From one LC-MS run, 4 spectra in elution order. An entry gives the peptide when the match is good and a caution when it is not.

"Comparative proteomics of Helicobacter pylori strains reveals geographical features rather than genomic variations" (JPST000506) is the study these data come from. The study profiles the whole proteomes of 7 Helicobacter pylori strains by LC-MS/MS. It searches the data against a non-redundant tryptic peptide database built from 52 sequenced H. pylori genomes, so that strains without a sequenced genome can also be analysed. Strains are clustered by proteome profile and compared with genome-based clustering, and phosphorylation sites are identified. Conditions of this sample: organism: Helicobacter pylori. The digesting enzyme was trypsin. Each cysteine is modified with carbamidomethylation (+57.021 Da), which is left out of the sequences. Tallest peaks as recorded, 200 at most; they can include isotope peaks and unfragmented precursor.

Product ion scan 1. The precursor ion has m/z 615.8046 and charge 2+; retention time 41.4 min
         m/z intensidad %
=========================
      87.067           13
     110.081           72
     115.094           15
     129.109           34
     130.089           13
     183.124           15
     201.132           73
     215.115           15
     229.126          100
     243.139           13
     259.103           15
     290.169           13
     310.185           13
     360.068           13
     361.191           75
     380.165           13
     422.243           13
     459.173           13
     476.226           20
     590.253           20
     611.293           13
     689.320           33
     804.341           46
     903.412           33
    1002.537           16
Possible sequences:
* VEVVDVNN(+0.98)GER: confident, 98%
Formula: C50H83N15O21
Protein match: Aspartate 1-decarboxylase (panD, A0A7K1NZQ8)
Location: 44-54
Taxon: Helicobacter pylori
Order not shown by the fragments: V1-E2, G9-R11
Ions assigned:
361.191  y3+
476.226  y4+
590.253  y5+
689.320  y6+
804.341  y7+
903.412  y8+
229.126  b2+
459.173  y4-NH3+
310.185  b3-H2O+

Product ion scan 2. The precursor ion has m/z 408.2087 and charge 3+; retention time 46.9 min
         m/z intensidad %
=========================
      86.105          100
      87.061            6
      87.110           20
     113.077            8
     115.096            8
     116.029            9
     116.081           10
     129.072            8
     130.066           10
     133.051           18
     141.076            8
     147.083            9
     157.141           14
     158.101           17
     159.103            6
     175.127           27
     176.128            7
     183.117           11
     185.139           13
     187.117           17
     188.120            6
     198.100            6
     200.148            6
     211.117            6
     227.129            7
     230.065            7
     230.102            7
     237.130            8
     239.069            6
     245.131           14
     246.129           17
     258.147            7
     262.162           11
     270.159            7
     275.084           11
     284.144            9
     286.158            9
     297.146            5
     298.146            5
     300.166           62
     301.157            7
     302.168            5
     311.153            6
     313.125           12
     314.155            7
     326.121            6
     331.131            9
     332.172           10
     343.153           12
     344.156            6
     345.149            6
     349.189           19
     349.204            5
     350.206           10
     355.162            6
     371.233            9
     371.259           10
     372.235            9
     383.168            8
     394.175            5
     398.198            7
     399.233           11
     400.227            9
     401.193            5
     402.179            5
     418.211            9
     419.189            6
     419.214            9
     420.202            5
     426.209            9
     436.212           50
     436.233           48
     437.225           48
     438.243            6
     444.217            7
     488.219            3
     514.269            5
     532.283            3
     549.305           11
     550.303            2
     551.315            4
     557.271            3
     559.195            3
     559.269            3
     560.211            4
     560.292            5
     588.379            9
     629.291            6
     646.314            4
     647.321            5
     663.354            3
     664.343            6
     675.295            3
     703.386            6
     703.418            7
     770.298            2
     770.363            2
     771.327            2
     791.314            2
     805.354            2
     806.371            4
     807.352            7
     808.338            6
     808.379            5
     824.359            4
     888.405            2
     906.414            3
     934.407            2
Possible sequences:
* IADVCNISSSR via the M+1 peak: leaning, 80%
* IADVCN(+0.98)ISSSR: doubtful, 15%
Deamidation and a 13C precursor both add about 1 Da.
Protein match: Cytosol aminopeptidase (pepA, O25294)
Location: 422-432
Taxon: Helicobacter pylori
Ions assigned for the leading candidate:
175.127  y1+
262.162  y2+
349.189  y3+
436.212  y4+
549.305  y5+
663.354  y6+
332.172  y6++
185.139  b2+
300.166  b3+
399.233  b4+
559.269  b5+
158.101  y1-NH3+
245.131  y2-NH3+
418.211  y4-H2O+
419.189  y4-NH3+
532.283  y5-NH3+
646.314  y6-NH3+
805.354  y7-H2O+
806.371  y7-NH3+
157.141  a2+
371.233  a4+
176.128  y1+ 13C
550.303  y5+ 13C
647.321  y6-NH3+ 13C

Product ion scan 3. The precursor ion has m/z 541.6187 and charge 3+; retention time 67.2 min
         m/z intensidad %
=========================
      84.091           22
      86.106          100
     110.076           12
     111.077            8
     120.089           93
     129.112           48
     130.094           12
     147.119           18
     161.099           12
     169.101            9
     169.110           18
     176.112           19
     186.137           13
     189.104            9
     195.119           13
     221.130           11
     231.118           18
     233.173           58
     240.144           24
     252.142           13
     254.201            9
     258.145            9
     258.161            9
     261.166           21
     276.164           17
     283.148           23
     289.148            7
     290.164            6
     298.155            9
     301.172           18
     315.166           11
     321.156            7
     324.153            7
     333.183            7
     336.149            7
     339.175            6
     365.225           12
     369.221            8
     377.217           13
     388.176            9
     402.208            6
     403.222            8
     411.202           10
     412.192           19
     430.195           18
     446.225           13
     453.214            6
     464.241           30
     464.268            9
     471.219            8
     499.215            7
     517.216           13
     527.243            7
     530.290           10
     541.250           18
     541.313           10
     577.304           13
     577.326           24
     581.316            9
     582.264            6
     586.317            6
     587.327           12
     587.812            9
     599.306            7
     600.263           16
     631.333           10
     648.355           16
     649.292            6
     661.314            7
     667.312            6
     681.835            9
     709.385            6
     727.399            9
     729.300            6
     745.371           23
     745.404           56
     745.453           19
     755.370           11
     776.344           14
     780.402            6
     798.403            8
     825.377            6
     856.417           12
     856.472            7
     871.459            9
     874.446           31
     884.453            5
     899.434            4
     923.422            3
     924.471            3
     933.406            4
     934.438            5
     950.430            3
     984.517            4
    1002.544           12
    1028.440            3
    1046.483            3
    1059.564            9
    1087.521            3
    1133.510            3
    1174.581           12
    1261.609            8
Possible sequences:
* IFTSN(+0.98)GKEPAISTEK: confident, 98%
Formula: C71H115N17O26
Order not shown by the fragments: E14-K15
Ions assigned:
276.164  y2+
377.217  y3+
189.104  y3++
464.241  y4+
577.326  y5+
648.355  y6+
745.404  y7+
874.446  y8+
1002.544  y9+
1059.564  y10+
530.290  y10++
1174.581  y11+
587.812  y11++
1261.609  y12+
631.333  y12++
681.835  y13++
755.370  y14++
261.166  b2+
1046.483  b10+
258.145  y2-H2O+
446.225  y4-H2O+
727.399  y7-H2O+
856.417  y8-H2O+
984.517  y9-H2O+
233.173  a2+
315.166  GKE internal
336.149  FTS internal
388.176  SN(+0.98)GK internal
430.195  N(+0.98)GKE internal
599.306  PAISTE internal

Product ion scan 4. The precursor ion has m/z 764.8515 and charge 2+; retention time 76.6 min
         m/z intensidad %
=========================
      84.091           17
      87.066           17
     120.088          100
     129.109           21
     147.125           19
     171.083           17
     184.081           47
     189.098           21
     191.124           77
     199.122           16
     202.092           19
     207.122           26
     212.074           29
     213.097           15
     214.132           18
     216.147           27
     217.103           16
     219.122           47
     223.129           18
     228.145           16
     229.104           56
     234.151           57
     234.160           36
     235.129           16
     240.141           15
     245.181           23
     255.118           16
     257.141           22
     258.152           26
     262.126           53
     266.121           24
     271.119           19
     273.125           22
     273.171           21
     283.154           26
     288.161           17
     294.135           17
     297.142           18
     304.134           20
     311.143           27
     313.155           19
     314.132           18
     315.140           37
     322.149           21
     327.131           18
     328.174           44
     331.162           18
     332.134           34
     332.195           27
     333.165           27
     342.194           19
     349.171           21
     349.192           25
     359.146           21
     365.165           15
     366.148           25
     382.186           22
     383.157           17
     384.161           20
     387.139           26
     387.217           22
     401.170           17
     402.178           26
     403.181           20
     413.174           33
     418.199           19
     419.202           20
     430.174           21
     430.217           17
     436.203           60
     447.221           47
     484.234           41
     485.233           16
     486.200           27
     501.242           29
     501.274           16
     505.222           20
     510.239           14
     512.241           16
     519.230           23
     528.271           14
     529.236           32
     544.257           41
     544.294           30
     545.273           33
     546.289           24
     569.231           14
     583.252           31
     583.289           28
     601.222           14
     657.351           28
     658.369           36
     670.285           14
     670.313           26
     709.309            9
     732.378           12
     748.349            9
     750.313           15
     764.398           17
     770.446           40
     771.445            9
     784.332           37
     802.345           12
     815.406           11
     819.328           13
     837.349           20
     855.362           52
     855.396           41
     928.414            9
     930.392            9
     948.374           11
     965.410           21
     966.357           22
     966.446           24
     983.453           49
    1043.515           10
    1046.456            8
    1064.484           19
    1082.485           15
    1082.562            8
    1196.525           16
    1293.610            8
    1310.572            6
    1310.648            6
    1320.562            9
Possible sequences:
* AFNNVQANSFSDSK: confident, 99%
Formula: C65H97N19O24
Order not shown by the fragments: A1-F2, S13-K14
Ions assigned:
234.151  y2+
349.171  y3+
436.203  y4+
583.289  y5+
670.313  y6+
784.332  y7+
855.396  y8+
983.453  y9+
1082.485  y10+
1196.525  y11+
1310.648  y12+
219.122  b2+
333.165  b3+
546.289  b5+
331.162  y3-H2O+
332.134  y3-NH3+
418.199  y4-H2O+
384.161  y7-NH3++
837.349  y8-H2O+
419.202  y8-H2O++
965.410  y9-H2O+
966.446  y9-NH3+
1064.484  y10-H2O+
1293.610  y12-NH3+
315.140  b3-H2O+
430.174  b4-NH3+
528.271  b5-H2O+
529.236  b5-NH3+
928.414  b9-H2O+
191.124  a2+
273.125  ANS internal
304.134  SFS-H2O internal
322.149  SFS internal